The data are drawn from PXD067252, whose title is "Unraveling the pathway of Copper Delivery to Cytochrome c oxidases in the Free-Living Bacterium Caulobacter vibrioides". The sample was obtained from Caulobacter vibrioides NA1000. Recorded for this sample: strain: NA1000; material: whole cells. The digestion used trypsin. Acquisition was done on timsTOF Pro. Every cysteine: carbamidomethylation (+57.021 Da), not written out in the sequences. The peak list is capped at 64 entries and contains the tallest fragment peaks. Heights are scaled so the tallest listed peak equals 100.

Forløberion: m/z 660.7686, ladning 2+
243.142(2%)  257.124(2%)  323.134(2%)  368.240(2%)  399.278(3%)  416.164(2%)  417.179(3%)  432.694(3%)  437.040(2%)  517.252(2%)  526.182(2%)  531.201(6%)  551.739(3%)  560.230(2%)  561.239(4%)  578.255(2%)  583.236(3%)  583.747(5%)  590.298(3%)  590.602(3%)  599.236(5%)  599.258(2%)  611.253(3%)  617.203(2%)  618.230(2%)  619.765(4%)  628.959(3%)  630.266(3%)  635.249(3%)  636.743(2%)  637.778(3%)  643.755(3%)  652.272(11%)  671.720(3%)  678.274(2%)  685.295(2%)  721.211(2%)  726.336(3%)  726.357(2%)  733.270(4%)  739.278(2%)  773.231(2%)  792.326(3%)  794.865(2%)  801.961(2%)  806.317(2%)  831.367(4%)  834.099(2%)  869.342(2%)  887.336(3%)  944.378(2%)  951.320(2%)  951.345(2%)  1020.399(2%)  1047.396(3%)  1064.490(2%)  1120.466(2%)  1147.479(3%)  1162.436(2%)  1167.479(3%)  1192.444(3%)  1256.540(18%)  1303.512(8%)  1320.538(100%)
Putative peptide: KDDGDSDAM[Oxidation]LTH - 90%
Modifications: oxidation on M9
Calculated mass: 1319.5300 Da
Precursor error: -5.5 ppm
Explained intensity: 50%
Cleavages seen: 8 of 11
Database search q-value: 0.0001
From protein: Lon protease (lon, B8GX12)
Observed mass: 1319.523 Da
Order taken from the database: D2-D5
Assigned peaks:
243.142(2%)[unassigned]  257.124(2%)[y2+]  323.134(2%)[unassigned]  368.240(2%)[unassigned]  399.278(3%)[unassigned]  416.164(2%)[unassigned]  417.179(3%)[unassigned]  432.694(3%)[unassigned]  437.040(2%)[unassigned]  517.252(2%)[y4+]  526.182(2%)[unassigned]  531.201(6%)[b5+]  551.739(3%)[unassigned]  560.230(2%)[unassigned]  561.239(4%)[unassigned]  578.255(2%)[unassigned]  583.236(3%)[b11++]  583.747(5%)[unassigned]  590.298(3%)[unassigned]  590.602(3%)[unassigned]  599.236(5%)[unassigned]  599.258(2%)[unassigned]  611.253(3%)[unassigned]  617.203(2%)[unassigned]  618.230(2%)[b6+]  619.765(4%)[unassigned]  628.959(3%)[unassigned]  630.266(3%)[unassigned]  635.249(3%)[unassigned]  636.743(2%)[unassigned]  637.778(3%)[unassigned]  643.755(3%)[unassigned]  652.272(11%)[precursor-NH3++]  671.720(3%)[unassigned]  678.274(2%)[unassigned]  685.295(2%)[y6-H2O+]  721.211(2%)[unassigned]  726.336(3%)[y7-CH4SO+]  726.357(2%)[unassigned]  733.270(4%)[b7+]  739.278(2%)[unassigned]  773.231(2%)[unassigned]  792.326(3%)[unassigned]  794.865(2%)[unassigned]  801.961(2%)[unassigned]  806.317(2%)[unassigned]  831.367(4%)[unassigned]  834.099(2%)[unassigned]  869.342(2%)[unassigned]  887.336(3%)[b9-CH4SO+]  944.378(2%)[y9-H2O+]  951.320(2%)[unassigned]  951.345(2%)[b9+]  1020.399(2%)[unassigned]  1047.396(3%)[b10-NH3+]  1064.490(2%)[unassigned]  1120.466(2%)[unassigned]  1147.479(3%)[b11-H2O+]  1162.436(2%)[unassigned]  1167.479(3%)[unassigned]  1192.444(3%)[y11+]  1256.540(18%)[unassigned]  1303.512(8%)[unassigned]  1320.538(100%)[precursor+]